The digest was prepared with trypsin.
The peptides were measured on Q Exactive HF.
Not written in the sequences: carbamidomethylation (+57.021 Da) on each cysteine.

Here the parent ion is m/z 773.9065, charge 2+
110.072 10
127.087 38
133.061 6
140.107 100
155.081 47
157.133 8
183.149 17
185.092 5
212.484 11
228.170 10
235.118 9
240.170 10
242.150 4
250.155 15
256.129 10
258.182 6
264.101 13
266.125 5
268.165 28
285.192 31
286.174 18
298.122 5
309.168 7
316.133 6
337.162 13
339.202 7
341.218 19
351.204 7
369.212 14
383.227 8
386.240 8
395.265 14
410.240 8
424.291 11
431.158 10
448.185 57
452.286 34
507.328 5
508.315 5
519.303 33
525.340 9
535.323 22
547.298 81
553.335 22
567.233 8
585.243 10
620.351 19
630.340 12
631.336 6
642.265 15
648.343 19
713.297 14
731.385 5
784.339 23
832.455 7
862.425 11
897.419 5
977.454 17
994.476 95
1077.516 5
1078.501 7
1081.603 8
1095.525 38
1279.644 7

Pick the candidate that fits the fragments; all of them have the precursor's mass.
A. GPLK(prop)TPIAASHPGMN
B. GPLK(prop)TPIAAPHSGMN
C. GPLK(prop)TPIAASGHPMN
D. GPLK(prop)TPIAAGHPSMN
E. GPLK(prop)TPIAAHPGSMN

(D)
Number of matched b and y ions: 13 for A, 13 for B, 13 for C, 15 for D and 13 for E.

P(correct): 90%
Fragment annotation:
110.072	imm(H)
127.087	a2
133.061	y1
155.081	b2
185.092	int(PS)
235.118	int(HP)
240.170	a3
250.155	b3-H2O
258.182	int(K(prop)T-CO)
264.101	y2
266.125	int(AGH)
268.165	b3
286.174	int(K(prop)T)
298.122	int(PSM-H2O)
316.133	int(PSM)
337.162	int(AAGH)
383.227	int(K(prop)TP)
395.265	int(PLK(prop))
410.240	int(PIAAG)
424.291	a4
431.158	y4-NH3
448.185	y4
452.286	b4
525.340	a5
535.323	b5-H2O
547.298	int(PIAAGH)
553.335	b5
567.233	y5-H2O
585.243	y5
642.265	y6
713.297	y7
784.339	y8
897.419	y9
977.454	y10-NH3
994.476	y10
1077.516	y11-H2O
1078.501	y11-NH3
1095.525	y11
1279.644	y12